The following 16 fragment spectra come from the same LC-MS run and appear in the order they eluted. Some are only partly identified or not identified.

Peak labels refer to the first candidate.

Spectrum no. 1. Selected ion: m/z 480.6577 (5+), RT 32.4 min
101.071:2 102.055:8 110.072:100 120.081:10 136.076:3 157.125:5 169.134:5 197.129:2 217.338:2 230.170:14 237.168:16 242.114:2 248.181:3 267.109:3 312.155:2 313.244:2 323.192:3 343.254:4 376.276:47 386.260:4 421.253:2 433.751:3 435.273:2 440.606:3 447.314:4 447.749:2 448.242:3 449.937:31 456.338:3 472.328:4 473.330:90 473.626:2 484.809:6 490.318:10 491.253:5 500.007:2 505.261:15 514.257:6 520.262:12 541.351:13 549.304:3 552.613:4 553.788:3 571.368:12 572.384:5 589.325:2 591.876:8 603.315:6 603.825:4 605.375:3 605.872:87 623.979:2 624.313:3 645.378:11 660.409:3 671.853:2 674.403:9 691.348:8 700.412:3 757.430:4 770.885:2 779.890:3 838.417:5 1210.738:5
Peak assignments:
y1+ +K(+229.16): 376.276
y2+ +A: 447.314
y4+ +DT(-18.01): 645.378
y4++: 323.192
y6++ +PV: 421.253
b1+ +(+229.16)-L: 343.254
b2+ +L: 456.338
b3+ +D: 571.368
b4+ +E: 700.412
b5+ +G: 757.430
b6++ +H: 447.749
b7++ +D: 505.261
b8++ +P: 553.788
b10++ +VH: 671.853
b10+++: 448.242
b11+++ +E: 491.253
b12++ +S: 779.890
b12+++: 520.262
b13+++ +P: 552.613
b15+++ +VD: 623.979
b12-H2O++: 770.885
internal-DPV: 312.155
imm(E): 102.055
imm(H): 110.072
cleaved tag: 230.170
b15+++ M+1: 624.313
Peptide call: (+229.16)-LLDEGHDPVHESPVDT(-18.01)AK(+229.16) 55% or (+229.16)-LLDEGHDPVHESPVD(-18.01)TAK(+229.16) 35%
Same sequence; the site is what is uncertain.

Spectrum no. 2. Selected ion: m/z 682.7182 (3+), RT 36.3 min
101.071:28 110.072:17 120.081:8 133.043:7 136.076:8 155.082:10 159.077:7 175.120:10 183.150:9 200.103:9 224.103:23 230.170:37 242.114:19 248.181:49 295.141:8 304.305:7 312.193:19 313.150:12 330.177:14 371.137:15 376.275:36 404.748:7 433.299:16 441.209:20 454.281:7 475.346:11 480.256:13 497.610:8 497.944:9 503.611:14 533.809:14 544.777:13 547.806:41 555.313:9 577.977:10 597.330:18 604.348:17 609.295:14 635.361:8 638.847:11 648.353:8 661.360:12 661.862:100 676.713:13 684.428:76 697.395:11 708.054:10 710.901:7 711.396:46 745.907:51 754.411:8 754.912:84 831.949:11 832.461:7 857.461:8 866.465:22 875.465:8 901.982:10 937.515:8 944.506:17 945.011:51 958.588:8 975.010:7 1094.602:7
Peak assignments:
y1+ +K(+229.16): 376.275
y2+ +V: 475.346
y6+: 937.515
y7++ +E(+21.98): 544.777
y8++ +E: 609.295
b4+: 958.588
b5++ +E(+21.98): 555.313
b7++ +GE: 648.353
precursor-H2O+++: 676.713
imm(F): 120.081
cleaved tag: 230.170
Peptide call: (+229.16)-K(+229.16)LEEEGEEFVK(+229.16) with a sodium ion in place of a proton (+21.982 Da) (unlocalised) 40% or another sequence or form 60%

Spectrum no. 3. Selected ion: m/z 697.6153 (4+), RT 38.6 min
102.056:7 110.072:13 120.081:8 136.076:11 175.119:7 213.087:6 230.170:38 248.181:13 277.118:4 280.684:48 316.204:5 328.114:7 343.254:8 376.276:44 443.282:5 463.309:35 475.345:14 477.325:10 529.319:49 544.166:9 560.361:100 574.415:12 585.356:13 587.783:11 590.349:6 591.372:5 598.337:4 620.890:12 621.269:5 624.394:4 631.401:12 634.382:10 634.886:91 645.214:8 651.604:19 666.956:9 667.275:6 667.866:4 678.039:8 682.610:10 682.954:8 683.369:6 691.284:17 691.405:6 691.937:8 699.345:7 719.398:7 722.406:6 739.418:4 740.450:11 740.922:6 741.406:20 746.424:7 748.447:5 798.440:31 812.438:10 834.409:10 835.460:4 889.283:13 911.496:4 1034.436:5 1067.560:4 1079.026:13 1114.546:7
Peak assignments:
y1+ +K(+229.16): 376.276
y2+ +S: 463.309
y3+ +P: 560.361
y3++: 280.684
y4+ +A: 631.401
y4++: 316.204
y5+ +D: 746.424
b1+ +(+229.16)-I: 343.254
b3+ +AD: 529.319
b5+ +PD: 741.406
b6+ +A: 812.438
b7+ +V: 911.496
b8++ +K(+229.16): 634.886
b10++ +PD: 740.922
b11++ +D: 798.440
b15++: 1079.026
b16++ +A: 1114.546
y8-H2O++: 587.783
internal-DP: 213.087
internal-DPD: 328.114
internal-PDDW(+15.99)D: 645.214
internal-PDAVK(+229.16): 740.450
imm(E): 102.056
cleaved tag: 230.170
Peptide call: (+229.16)-IADPDAVK(+229.16)PDDW(+15.99)DEDAPSK(+229.16) 70% or another sequence or form 30%

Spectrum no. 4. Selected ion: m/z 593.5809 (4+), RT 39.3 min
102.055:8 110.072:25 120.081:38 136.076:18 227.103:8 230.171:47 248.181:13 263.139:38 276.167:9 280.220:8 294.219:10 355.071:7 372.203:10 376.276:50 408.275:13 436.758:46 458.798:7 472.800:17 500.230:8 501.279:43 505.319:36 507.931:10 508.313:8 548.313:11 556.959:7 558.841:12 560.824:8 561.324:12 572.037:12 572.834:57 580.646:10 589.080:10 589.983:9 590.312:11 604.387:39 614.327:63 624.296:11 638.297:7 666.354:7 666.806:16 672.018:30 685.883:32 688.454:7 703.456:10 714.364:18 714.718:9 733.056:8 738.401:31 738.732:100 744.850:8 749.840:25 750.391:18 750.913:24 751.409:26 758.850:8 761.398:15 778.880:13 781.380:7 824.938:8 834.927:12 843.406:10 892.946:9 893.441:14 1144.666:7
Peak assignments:
y1+ +K(+229.16): 376.276
y2+ +E: 505.319
y3+ +V: 604.387
y4+ +V: 703.456
y6++ +E(+21.98)F: 501.279
y8++ +PE: 614.327
y10++ +AE: 714.364
y11++ +E: 778.880
y12++ +E: 843.406
y13++ +V: 892.946
b1++ +(+229.16)-K(+229.16): 294.219
b3++ +VE: 408.275
b4++ +E: 472.800
b5++ +A: 508.313
b6+ +E: 1144.666
b6++: 572.834
b8++ +PE: 685.883
b9++ +E(+21.98): 761.398
b10++ +F: 834.927
precursor-H2O++++: 589.080
internal-EP: 227.103
imm(E): 102.055
imm(F): 120.081
cleaved tag: 230.171
y13++ M+1: 893.441
Peptide call: (+229.16)-K(+229.16)VEEAEPEEFVVEK(+229.16) + a sodium ion in place of a proton (+21.982 Da) (site open) 90%

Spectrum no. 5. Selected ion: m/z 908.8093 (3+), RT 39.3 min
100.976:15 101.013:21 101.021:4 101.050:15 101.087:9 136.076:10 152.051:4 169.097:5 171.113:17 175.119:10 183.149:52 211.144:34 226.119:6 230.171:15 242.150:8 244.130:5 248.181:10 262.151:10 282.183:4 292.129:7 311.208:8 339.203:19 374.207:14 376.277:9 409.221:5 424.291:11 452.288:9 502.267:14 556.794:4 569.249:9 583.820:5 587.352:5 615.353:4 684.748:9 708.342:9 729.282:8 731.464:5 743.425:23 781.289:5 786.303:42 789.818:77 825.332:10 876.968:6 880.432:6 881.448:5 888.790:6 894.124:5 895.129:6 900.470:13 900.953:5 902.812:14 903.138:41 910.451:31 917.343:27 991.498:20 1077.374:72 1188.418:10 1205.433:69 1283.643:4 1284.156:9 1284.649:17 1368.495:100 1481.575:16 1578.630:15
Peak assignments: -
Peptide call: unidentified

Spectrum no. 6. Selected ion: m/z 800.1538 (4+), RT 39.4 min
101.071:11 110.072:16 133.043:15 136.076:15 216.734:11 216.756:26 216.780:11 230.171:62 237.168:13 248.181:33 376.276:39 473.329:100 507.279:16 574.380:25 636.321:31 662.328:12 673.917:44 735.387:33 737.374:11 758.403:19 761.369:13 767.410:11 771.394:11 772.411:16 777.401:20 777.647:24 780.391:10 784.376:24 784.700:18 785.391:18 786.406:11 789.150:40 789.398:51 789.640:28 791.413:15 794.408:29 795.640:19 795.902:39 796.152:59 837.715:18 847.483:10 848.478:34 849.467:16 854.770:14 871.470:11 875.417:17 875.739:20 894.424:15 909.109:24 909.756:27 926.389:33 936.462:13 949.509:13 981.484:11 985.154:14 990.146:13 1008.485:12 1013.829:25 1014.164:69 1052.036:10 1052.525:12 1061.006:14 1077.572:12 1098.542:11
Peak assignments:
y1+ +K(+229.16): 376.276
y2+ +P: 473.329
y2++: 237.168
y3+ +T: 574.380
y5+ +C(+57.02)L: 847.483
y8++ +K(+229.16)AA: 673.917
y14++: 1061.006
y18+++: 854.770
b2+ +(+229.16)-YN: 507.279
b3+ +E: 636.321
b4+ +V: 735.387
b5+ +L: 848.478
b6+ +T: 949.509
b7+ +Q: 1077.572
precursor-H2O++++: 795.640
precursor-NH3++++: 795.902
imm(Q): 101.071
imm(C(cam)): 133.043
imm(Y): 136.076
cleaved tag: 230.171
precursor-NH3++++ M+1: 796.152
Peptide call: (+229.16)-YNEVLTQC(+57.02)C(+57.02)TESDK(+229.16)AAC(+57.02)LTPK(+229.16) with a sodium ion in place of a proton (+21.982 Da); the site is not settled 90%

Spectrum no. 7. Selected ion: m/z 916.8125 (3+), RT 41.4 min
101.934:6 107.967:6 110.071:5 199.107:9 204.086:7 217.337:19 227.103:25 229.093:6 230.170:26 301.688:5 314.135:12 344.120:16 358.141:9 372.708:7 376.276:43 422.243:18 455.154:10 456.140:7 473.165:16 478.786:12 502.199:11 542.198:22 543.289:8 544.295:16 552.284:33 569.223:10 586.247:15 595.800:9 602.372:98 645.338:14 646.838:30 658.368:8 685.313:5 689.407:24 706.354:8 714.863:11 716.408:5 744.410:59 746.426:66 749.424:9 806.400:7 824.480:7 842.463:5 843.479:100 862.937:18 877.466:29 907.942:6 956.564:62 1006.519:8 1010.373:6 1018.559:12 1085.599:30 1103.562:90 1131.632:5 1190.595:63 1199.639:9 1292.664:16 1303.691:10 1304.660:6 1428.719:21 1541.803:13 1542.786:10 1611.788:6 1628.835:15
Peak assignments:
y1+ +K(+229.16): 376.276
y3+ +PE: 602.372
y3++: 301.688
y4+ +S: 689.407
y5+ +G: 746.426
y6+ +M: 877.466
b4+: 544.295
b5+ +T: 645.338
b6+ +V: 744.410
b7+ +V: 843.479
b8+ +I: 956.564
b9+ +E: 1085.599
b10+ +N: 1199.639
b12+ +ND: 1428.719
b13+ +I: 1541.803
b14+ +S: 1628.835
internal-PE-CO: 199.107
internal-PE: 227.103
internal-NN: 229.093
internal-SPE: 314.135
internal-NND: 344.120
internal-ENND: 473.165
cleaved tag: 230.170
Peptide call: (+229.16)-AAGDTVVIENNDISP(+15.99)EMGSPEK(+229.16) at M+1 90%
Calculated mass: 2746.3737 Da | Order not fixed by the main ion series: A1-D4, N11-D12, P15-E16, P20-E21

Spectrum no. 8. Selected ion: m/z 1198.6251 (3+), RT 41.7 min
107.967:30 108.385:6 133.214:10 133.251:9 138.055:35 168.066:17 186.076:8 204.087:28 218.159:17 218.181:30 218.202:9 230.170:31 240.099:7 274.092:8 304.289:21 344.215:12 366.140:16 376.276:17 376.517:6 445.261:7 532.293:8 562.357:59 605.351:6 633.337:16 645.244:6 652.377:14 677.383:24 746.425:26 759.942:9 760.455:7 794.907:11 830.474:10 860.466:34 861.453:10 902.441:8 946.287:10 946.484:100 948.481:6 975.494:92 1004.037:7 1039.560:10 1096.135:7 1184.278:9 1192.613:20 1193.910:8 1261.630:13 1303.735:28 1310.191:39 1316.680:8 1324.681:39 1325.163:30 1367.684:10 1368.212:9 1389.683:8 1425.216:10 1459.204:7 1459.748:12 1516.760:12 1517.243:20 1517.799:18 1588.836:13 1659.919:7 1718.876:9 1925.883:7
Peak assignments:
y1+ +K(+229.16): 376.276
y2+ +W: 562.357
y3+ +D: 677.383
y6+ +PGD: 946.484
y7+ +K(+229.16): 1303.735
y7++: 652.377
y11+: 1659.919
y11++: 830.474
y20++: 1310.191
y21++ +N(+0.98): 1367.684
b1+ +(+229.16)-N: 344.215
b2+ +T: 445.261
b3+ +S: 532.293
b4+ +T: 633.337
b5+ +I: 746.425
b6+ +N: 860.466
b7+ +N(+0.98): 975.494
b10+ +GTQ: 1261.630
b11+ +Q: 1389.683
b21++: 1324.681
b25++: 1516.760
precursor-H2O+++: 1192.613
cleaved tag: 230.170
Peptide call: (+229.16)-NTSTINN(+0.98)GTQQQAQSMAATIK(+229.16)PGDDWK(+229.16) 98%
Calculated mass: 3592.8400 Da | Order not fixed by the main ion series: G8-Q10, Q12-M16, A17-I20, P22-D24

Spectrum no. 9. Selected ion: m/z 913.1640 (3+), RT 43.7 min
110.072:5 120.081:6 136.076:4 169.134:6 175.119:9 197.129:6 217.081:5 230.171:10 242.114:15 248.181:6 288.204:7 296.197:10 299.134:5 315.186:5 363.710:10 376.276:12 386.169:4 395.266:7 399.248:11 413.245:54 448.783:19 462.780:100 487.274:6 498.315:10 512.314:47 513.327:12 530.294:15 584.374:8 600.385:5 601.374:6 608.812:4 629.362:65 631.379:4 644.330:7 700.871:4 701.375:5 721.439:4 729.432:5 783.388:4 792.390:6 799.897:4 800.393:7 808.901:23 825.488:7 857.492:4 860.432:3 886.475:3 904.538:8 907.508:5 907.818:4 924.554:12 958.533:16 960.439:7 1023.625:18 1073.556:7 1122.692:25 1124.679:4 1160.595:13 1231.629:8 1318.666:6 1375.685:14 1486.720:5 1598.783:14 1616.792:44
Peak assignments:
y1+ +K(+229.16): 376.276
y2+ +H: 513.327
y3+ +A: 584.374
y4+ +H: 721.439
b3+ +(+229.16)-AAD: 487.274
b10++: 608.812
b11++ +A: 644.330
b12++ +L: 700.871
imm(H): 110.072
cleaved tag: 230.171
b12++ M+1: 701.375
Peptide call: (+229.16)-AADHVED(-18.01)LPGALSTLSDLHAHK(+229.16) 25% or (+229.16)-AADHVE(-18.01)DLPGALSTLSDLHAHK(+229.16) 15% or another sequence or form 60%
Same sequence; the site is what is uncertain.

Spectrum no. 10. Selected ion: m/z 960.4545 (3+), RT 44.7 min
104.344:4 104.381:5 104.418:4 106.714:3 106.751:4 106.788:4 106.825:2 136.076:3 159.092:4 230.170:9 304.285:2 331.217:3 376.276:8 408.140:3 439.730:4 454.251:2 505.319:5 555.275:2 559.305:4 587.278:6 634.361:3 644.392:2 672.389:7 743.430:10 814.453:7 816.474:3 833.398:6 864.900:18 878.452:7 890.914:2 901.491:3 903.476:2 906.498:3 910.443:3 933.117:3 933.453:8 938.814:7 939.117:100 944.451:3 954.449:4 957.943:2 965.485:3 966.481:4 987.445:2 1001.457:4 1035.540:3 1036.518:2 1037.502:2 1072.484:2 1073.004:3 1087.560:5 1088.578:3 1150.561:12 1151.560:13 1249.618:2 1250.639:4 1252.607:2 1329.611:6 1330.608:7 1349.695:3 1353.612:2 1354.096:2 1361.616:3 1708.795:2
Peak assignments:
y1+ +K(+229.16): 376.276
y2+ +E: 505.319
y3+ +E: 634.361
y5+ +PM(+15.99): 878.452
y5++: 439.730
y6+ +S: 965.485
y7+ +W: 1151.560
y15++: 987.445
b1+ +(+229.16)-T: 331.217
b3+ +NN: 559.305
b4+ +I: 672.389
b5+ +A: 743.430
b6+ +Y: 906.498
b7+ +E: 1035.540
b8+ +D: 1150.561
b9+ +V: 1249.618
y5-CH4SO+: 814.453
y6-CH4SO+: 901.491
y7-CH4SO+: 1087.560
y9-CH4SO+: 1353.612
a4+: 644.392
precursor-CH4SO+++: 939.117
precursor-H2O+++: 954.449
internal-YED: 408.140
imm(Y): 136.076
imm(W): 159.092
cleaved tag: 230.170
Peptide call: (+229.16)-TNNIAYEDVVGGEDWSPM(+15.99)EEK(+229.16) plus a sodium ion in place of a proton (+21.982 Da), site not determined 85% or (+229.16)-TNNIAYEDVVGGEDWSP(+15.99)MEEK(+229.16) plus a sodium ion in place of a proton (+21.982 Da), site not determined 5%
Same sequence; the site is what is uncertain.

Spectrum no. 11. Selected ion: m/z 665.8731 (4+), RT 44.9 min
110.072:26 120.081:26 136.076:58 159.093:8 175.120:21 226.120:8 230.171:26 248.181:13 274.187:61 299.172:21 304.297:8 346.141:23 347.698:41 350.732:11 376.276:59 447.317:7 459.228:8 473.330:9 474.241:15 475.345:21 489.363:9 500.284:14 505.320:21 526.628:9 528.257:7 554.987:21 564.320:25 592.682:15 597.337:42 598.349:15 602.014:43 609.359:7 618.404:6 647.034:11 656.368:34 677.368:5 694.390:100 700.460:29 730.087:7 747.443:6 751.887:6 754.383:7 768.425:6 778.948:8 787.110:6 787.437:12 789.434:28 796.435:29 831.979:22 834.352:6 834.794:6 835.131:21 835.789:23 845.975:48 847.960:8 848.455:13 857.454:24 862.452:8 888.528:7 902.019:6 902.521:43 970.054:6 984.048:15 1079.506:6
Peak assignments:
y1+ +R: 175.120
y2+ +V: 274.187
y4+ +PE: 500.284
y5+ +P: 597.337
y5++: 299.172
y6+ +P: 694.390
y6++: 347.698
y7+ +Y: 857.454
b11++: 789.434
b12++ +I: 845.975
b13++ +I: 902.521
b14++ +Y: 984.048
y6-NH3+: 677.368
imm(Y): 136.076
cleaved tag: 230.171
Peptide call: (+229.16)-EDSTPSK(+229.16)PVVGIIYPPPEVR with a sodium ion in place of a proton (+21.982 Da); the site is not settled 40% or another sequence or form 60%

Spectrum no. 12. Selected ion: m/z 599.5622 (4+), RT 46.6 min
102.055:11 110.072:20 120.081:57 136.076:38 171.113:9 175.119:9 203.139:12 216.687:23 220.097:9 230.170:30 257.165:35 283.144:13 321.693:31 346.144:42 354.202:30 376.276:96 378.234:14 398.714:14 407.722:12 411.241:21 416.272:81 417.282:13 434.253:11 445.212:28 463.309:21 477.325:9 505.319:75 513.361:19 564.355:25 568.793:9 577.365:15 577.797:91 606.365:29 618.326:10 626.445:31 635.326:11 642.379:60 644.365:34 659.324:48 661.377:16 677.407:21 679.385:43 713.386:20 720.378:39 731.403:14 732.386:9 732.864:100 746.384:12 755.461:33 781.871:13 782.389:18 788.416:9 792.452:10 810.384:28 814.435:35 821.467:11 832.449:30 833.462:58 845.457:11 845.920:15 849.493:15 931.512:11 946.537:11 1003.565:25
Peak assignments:
y1+ +K(+229.16): 376.276
y2+ +E: 505.319
y3+ +T: 606.365
y4+ +A: 677.407
y9++: 577.797
y10++ +Y: 659.324
y11++ +F: 732.864
y12++ +V: 782.389
b2+ +(+229.16)-SV: 416.272
b4+ +PM: 644.365
b5+ +S: 731.403
b6+ +T: 832.449
b7+ +V: 931.512
y9-H2O++: 568.793
b5-H2O+: 713.386
b6-H2O+: 814.435
internal-VA: 171.113
imm(E): 102.055
imm(F): 120.081
imm(Y): 136.076
cleaved tag: 230.170
Peptide call: (+229.16)-SVPMSTVFYPSDGVATEK(+229.16) plus a sodium ion in place of a proton (+21.982 Da), site not determined 90%

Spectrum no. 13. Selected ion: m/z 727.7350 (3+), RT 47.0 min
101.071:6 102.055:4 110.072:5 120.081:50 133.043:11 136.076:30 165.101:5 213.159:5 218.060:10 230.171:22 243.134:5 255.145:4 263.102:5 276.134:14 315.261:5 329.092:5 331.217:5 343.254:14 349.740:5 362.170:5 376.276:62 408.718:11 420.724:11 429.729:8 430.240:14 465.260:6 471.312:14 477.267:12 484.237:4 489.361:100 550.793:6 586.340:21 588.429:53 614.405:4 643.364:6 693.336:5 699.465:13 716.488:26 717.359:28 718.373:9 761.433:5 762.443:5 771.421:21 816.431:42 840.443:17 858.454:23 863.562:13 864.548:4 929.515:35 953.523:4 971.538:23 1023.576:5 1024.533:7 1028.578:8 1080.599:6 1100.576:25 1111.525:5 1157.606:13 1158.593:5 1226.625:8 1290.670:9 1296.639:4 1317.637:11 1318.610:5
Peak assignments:
y1+ +K(+229.16): 376.276
y2+ +I: 489.361
y3+ +V: 588.429
y4+ +Q: 716.488
y5+ +F: 863.562
y6+ +C(+57.02): 1023.576
y7+ +G: 1080.599
b1+ +(+229.16)-I: 343.254
b2+ +Q: 471.312
b3+ +N(+0.98): 586.340
b4+ +G: 643.364
b5+ +Q: 771.421
b6+ +S: 858.454
b7+ +L: 971.538
b8+ +E: 1100.576
b9+ +G: 1157.606
b10+ +C(+57.02): 1317.637
y4-NH3+: 699.465
b6-H2O+: 840.443
b7-H2O+: 953.523
a1+: 315.261
internal-VI: 213.159
internal-GC(+57.02): 218.060
internal-LE: 243.134
internal-FQ: 276.134
imm(Q): 101.071
imm(E): 102.055
imm(F): 120.081
imm(C(cam)): 133.043
cleaved tag: 230.171
Peptide call: (+229.16)-IQN(+0.98)GQSLEGC(+57.02)FQVIK(+229.16) at M+1 90%
Calculated mass: 2179.1713 Da | Order not fixed by the main ion series: none

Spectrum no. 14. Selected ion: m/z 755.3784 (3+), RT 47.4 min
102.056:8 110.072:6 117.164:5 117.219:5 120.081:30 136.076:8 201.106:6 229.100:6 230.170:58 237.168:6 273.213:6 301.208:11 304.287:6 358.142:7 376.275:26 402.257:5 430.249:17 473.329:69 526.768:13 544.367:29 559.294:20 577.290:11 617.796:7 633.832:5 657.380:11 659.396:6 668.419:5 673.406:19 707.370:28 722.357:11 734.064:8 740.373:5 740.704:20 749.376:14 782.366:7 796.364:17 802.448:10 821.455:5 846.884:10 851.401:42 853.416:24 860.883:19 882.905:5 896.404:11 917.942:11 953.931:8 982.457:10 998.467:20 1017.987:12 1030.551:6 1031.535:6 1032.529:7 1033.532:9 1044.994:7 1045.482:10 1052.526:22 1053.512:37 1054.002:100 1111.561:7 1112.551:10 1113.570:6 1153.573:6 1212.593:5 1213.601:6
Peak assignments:
y1+ +K(+229.16): 376.275
y2+ +P: 473.329
y2++: 237.168
y3+ +A: 544.367
y4+ +E: 673.406
y7+ +PME(+21.98): 1052.526
y7++: 526.768
y8+ +T: 1153.573
y8++: 577.290
y9++ +L: 633.832
y10++ +F: 707.370
y12++ +YE: 853.416
y13++ +E: 917.942
y14++ +E: 982.457
b1+ +(+229.16)-A: 301.208
b2+ +E: 430.249
b3+ +E: 559.294
b4+ +Y: 722.357
b5+ +E: 851.401
b6+ +F: 998.467
b7+ +L: 1111.561
b8+ +T: 1212.593
a1+: 273.213
a2+: 402.257
precursor-H2O+++: 749.376
internal-PM-CO: 201.106
internal-PM: 229.100
imm(E): 102.056
imm(F): 120.081
imm(Y): 136.076
cleaved tag: 230.170
b8+ M+1: 1213.601
Peptide call: (+229.16)-AEEYEFLTPMEEAPK(+229.16) with a sodium ion in place of a proton (+21.982 Da) (unlocalised) 90%

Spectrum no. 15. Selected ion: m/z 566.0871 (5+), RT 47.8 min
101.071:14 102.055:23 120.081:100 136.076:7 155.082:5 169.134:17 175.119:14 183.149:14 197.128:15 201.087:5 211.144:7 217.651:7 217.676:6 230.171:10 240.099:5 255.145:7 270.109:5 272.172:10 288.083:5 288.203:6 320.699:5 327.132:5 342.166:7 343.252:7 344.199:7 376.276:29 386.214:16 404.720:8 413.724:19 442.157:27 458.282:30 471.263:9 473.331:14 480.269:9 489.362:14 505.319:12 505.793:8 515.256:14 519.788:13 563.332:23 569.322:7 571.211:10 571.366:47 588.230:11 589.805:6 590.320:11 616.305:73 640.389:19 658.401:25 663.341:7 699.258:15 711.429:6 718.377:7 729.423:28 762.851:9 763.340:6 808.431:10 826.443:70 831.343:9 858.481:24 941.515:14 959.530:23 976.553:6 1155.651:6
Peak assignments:
y1+ +R: 175.119
y2+ +P: 272.172
y3+ +N: 386.214
y4+ +E: 515.256
y5+ +T: 616.305
y7+ +PL: 826.443
y7++: 413.724
y14++: 762.851
b1+ +(+229.16)-L: 343.252
b2+ +D: 458.282
b3+ +L: 571.366
b4+ +S: 658.401
b6+ +AE: 858.481
b7+ +T: 959.530
b9+ +PV: 1155.651
y2-NH3+: 255.145
y7-H2O+: 808.431
y7-H2O++: 404.720
b4-H2O+: 640.389
b5-H2O+: 711.429
b7-H2O+: 941.515
internal-PG: 155.082
internal-PV-CO: 169.134
internal-PL-CO: 183.149
internal-PV: 197.128
internal-AE: 201.087
internal-PL: 211.144
internal-PGN(+0.98): 270.109
internal-N(+0.98)GD: 288.083
internal-PGN(+0.98)G: 327.132
internal-PVF: 344.199
internal-PGN(+0.98)GD: 442.157
imm(Q): 101.071
imm(E): 102.055
imm(F): 120.081
cleaved tag: 230.171
Peptide call: (+229.16)-LDLSAETPVFPGN(+0.98)GDEQPLTENPR 85% or (+229.16)-LDLSAETPVFPGNGDEQ(+0.98)PLTENPR 5%
Calculated mass: 2825.3922 Da | Order not fixed by the main ion series: A5-E6, P8-V9, P11-Q17, P18-L19

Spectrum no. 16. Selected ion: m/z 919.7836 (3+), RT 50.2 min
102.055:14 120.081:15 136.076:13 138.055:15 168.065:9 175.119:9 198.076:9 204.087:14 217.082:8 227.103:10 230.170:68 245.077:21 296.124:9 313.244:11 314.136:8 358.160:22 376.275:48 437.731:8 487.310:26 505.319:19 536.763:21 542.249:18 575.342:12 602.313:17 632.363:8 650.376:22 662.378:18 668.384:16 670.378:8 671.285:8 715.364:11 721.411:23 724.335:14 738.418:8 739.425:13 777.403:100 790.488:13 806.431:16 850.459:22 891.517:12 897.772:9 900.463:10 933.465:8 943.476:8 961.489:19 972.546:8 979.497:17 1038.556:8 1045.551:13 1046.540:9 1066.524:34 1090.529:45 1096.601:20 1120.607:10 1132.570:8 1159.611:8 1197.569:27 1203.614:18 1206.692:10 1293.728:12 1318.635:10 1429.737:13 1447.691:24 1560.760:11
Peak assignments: -
Peptide call: unknown

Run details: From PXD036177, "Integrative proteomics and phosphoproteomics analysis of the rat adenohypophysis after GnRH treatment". Sample: Rattus norvegicus. Sample conditions: material: adenohypophysis; multiplexed conditions: negative control and GnRH (gonadorelin) treated. Digestion was done with trypsin. Precursors were fragmented using HCD; instrument: Q Exactive HF.